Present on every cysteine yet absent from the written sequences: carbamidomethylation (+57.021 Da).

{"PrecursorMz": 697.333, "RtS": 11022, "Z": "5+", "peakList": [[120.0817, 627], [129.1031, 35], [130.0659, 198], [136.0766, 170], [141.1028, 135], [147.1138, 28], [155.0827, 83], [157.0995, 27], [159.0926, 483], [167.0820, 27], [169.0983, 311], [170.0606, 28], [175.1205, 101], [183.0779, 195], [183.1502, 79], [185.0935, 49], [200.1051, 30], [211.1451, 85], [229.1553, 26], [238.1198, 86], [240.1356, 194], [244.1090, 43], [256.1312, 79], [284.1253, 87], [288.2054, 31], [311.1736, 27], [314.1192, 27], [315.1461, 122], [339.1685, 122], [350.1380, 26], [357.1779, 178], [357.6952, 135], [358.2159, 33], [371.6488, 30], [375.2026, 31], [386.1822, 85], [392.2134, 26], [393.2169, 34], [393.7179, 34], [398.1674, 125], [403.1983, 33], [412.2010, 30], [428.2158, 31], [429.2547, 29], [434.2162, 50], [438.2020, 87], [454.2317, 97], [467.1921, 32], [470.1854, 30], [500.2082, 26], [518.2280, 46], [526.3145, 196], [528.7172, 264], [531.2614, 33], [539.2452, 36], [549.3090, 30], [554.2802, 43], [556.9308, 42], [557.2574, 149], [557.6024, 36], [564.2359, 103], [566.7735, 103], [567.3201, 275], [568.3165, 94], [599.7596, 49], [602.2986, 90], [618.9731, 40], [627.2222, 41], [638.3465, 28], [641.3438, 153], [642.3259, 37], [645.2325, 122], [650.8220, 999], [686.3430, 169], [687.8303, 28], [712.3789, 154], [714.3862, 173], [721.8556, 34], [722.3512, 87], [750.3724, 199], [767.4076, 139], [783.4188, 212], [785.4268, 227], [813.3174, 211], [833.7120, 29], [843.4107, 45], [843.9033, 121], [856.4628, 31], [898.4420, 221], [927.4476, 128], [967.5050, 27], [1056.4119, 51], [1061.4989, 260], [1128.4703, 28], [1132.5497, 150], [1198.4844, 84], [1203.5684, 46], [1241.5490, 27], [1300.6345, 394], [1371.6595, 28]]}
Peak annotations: 175.12 = y1, 288.21 = y2, 526.31 = y4, 641.34 = y5, 712.38 = y6, 783.42 = y7, 392.21 = y7^2, 898.44 = y8, 1061.50 = y9, 531.26 = y9^2, 1132.55 = y10, 566.77 = y10^2, 1203.57 = y11, 602.30 = y11^2, 1300.63 = y12, 650.82 = y12^2, 434.22 = y12^3, 1371.66 = y13, 686.34 = y13^2, 721.86 = y14^2, 750.37 = y15^2, 843.41 = y16^2, 927.45 = y18^2, 557.26 = b6, 767.41 = b8, 183.08 = b2-H2O, 438.20 = b5-H2O, 539.25 = b6-H2O, 967.51 = b10-H2O, 141.10 = int(AP-CO), 155.08 = int(PG), 157.10 = int(PS-CO), 167.08 = int(PS-H2O), 169.10 = int(AP), 183.15 = int(PI-CO), 185.09 = int(PS), 200.11 = int(GAA), 211.15 = int(PI), 238.12 = int(APS-H2O), 240.14 = int(AAP), 244.11 = int(WG), 256.13 = int(APS), 284.13 = int(PGE), 311.17 = int(AAPA), 315.15 = int(AWG), 350.14 = int(AYD), 357.18 = int(PSAT), 358.22 = int(PIF), 386.18 = int(AWGA), 398.17 = int(PGEN), 403.20 = int(PAAY), 412.20 = int(PAWG), 429.25 = int(PIFA), 454.23 = int(PSATP), 518.23 = int(PAAYD), 554.28 = int(PAWGAA), 567.32 = int(PSATPI), 645.23 = int(PGENCS), 120.08 = immonium F, 136.08 = immonium Y, 159.09 = immonium W
Best candidate: (+42.01)-SAPSATPIFAPGENCSPAWGAAPAAYDAADTHLR - 99%
Mods: acetylation on the N-terminus | Molecular formula: C153H224N42O50S | Calculated monoisotopic mass: 3481.5997 Da | Explained intensity: 75% | Bond coverage: 18 of 33 | Source protein: Guanidinoacetate N-methyltransferase (GAMT, Q14353) | Residues whose order the peaks leave open: S1-T6, P7-I8, F9-S16, P17-A18, T31-H32

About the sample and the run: Source species: Homo sapiens. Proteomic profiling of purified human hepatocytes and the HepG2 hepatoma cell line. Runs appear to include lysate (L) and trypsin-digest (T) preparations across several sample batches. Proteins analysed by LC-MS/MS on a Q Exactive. Recorded for this sample: method: Q Exactive, LC-MS/MS. The protease used was trypsin. Which fragmentation method? HCD.